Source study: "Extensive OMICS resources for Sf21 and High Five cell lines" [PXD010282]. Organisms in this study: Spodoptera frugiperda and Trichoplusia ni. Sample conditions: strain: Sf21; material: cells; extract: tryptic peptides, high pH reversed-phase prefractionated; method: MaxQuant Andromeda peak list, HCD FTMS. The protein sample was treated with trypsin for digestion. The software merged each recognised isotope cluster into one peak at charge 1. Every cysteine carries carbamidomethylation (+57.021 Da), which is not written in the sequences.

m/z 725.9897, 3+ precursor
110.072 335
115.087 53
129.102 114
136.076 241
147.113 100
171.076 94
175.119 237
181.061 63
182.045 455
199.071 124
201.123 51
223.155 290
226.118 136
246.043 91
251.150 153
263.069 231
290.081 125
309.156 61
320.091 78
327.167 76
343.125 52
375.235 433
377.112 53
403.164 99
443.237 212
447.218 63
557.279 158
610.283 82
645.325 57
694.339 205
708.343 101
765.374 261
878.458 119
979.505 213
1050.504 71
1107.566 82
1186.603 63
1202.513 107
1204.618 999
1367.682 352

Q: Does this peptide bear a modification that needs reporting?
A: Yes, it has oxidation on M2.

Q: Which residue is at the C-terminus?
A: It is arginine (R).

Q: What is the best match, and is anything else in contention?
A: DM(ox)GSCEIYPQTIAHNPNGR
Estimated confidence: 0.99
Not ruled out: none

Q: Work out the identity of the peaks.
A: 1204.618 y11 | 1367.682 y12 | 110.072 imm H | 765.374 y7 | 136.076 imm Y | 175.119 y1 | 263.069 b2 | 979.505 y9 | 443.237 y4 | 694.339 y6 | 557.279 y5 | 226.118 internal PQ | 290.081 internal CE | 199.071 b2-CH4SO | 878.458 y8 | 403.164 internal CEI | 1107.566 y10 | 320.091 b3 | 327.167 internal PQT | 1186.603 y11-H2O | 309.156 internal PQT-H2O | 377.112 internal SCE | 343.125 b4-CH4SO

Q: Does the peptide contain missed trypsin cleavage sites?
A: None were missed.

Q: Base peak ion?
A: The peak at m/z 1204.618 is the ion y11, which here means the last 11 residues (PQTIAHNPNGR), charge 1+.